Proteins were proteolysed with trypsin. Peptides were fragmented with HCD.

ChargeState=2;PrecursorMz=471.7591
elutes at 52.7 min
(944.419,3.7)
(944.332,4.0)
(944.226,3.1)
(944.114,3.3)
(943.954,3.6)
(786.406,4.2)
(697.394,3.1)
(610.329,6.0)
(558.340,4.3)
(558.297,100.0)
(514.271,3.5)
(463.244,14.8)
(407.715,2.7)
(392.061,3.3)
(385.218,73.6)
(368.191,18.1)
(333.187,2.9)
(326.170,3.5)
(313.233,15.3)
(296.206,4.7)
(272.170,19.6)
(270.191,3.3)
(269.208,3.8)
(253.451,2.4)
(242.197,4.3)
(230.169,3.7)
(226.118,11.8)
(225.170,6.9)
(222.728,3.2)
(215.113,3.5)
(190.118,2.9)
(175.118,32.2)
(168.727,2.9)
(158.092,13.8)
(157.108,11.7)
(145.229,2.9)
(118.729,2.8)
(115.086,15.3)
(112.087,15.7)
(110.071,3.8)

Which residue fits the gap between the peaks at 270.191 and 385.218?
gap=115.027; residue=aspartate (D); residue mass=115.027

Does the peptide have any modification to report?
The answer is no.

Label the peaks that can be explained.
175.12 = y1 +R | 333.19 = y3 +TG | 558.30 = y5 +PQ | 786.41 = y7 +LD | 270.19 = b2 +RL | 385.22 = b3 +D | 610.33 = b5 +PQ | 157.11 = y1-H2O | 158.09 = y1-NH3 | 215.11 = y2-NH3 | 368.19 = b3-NH3 | 242.20 = a2 | 463.24 = precursor-NH3 2+ | 226.12 = int PQ | 326.17 = int LDP | 112.09 = R-NH3 immonium

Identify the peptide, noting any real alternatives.
1) RLDPQTGR | highly likely

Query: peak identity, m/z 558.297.
The signal at m/z 558.297 corresponds to y5, namely the last 5 residues (PQTGR), charge 1+.

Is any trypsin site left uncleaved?
Yes, 1: after R1.

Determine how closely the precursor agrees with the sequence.
theoretical_mz=471.7594; error=-0.7 ppm.